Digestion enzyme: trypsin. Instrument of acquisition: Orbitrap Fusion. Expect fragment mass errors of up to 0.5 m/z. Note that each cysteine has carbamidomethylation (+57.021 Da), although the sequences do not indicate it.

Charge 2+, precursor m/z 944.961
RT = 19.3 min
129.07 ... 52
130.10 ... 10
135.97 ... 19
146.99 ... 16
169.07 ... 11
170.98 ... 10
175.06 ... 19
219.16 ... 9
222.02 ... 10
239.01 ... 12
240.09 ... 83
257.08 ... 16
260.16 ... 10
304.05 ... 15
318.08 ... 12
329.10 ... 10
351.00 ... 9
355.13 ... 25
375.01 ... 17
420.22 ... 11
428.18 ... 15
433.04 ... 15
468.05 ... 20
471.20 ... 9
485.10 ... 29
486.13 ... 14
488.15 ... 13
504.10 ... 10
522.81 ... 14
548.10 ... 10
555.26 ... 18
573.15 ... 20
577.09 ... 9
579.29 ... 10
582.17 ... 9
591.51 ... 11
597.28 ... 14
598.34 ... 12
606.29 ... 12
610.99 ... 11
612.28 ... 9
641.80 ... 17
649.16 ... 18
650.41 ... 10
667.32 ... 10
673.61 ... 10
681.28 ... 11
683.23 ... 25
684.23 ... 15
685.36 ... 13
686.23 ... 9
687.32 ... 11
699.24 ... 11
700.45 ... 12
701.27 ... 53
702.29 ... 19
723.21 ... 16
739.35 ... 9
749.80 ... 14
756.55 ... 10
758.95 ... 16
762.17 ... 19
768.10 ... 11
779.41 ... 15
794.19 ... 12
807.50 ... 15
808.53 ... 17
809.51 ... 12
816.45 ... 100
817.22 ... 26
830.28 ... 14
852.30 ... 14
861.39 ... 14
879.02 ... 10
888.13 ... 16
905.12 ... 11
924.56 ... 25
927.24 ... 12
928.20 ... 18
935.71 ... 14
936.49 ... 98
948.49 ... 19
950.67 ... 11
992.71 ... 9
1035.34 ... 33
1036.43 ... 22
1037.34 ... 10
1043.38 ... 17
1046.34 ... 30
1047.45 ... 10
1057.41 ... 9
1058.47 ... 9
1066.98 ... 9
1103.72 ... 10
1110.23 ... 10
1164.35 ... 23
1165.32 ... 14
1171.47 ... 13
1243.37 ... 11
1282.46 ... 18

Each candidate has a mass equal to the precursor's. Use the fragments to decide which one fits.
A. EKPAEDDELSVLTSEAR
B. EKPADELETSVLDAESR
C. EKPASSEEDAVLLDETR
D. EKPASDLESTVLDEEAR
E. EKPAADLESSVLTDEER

EKPAADLESSVLTDEER, candidate E.

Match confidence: 99%
Peak identities: y1 = 175.06, b2-H2O = 240.09, y2 = 304.05, b3 = 355.13, y3 = 433.04, y4 = 548.10, b6 = 612.28, y5 = 649.16, y6 = 762.17, y15++ = 816.45, y7 = 861.39, precursor-H2O++ = 935.71, y8 = 948.49, y9 = 1035.34, y9 M+1 = 1036.43, y10 = 1164.35, y10 M+1 = 1165.32